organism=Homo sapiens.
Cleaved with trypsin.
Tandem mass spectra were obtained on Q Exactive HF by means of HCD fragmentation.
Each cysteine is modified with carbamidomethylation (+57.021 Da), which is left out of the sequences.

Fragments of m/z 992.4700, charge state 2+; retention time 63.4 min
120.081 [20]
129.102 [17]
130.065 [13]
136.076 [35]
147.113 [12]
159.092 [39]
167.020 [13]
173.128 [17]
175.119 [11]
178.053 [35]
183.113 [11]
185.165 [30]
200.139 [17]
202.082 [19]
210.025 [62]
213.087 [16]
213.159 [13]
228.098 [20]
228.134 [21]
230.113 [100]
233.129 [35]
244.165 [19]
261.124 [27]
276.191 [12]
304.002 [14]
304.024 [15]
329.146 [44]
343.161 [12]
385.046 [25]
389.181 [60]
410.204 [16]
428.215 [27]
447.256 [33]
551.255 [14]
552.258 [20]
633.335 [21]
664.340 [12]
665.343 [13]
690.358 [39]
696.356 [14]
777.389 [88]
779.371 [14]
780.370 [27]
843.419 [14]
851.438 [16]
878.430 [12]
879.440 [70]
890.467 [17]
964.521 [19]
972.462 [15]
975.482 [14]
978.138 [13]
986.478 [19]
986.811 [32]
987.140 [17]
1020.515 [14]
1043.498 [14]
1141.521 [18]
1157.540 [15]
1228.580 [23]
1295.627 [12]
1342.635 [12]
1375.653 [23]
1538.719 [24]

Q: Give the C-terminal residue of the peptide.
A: Lysine, symbol K.

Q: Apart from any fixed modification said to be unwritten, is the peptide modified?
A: Nope.

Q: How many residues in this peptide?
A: Its length is 18 residues.

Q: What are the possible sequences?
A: SSATVYFANAEFYSDALK (confidence 0.99)

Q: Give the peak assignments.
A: y1 +K 147.11, y6 696.36, y7 +F 843.42, y8 +E 972.46, y9 +A 1043.50, y10 +N 1157.54, y11 +A 1228.58, y12 +F 1375.65, y13 +Y 1538.72, b11 1141.52, y1-18 129.10, b3-18 228.10, b4-18 329.15, b5-18 428.22, int VYF 410.20, imm F 120.08, imm Y 136.08

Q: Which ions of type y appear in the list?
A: y1, y6, y7, y8, y9, y10, y11, y12 and y13.

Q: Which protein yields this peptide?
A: Solute carrier family 26 member 6 (SLC26A6, Q9BXS9), residues 545 to 562.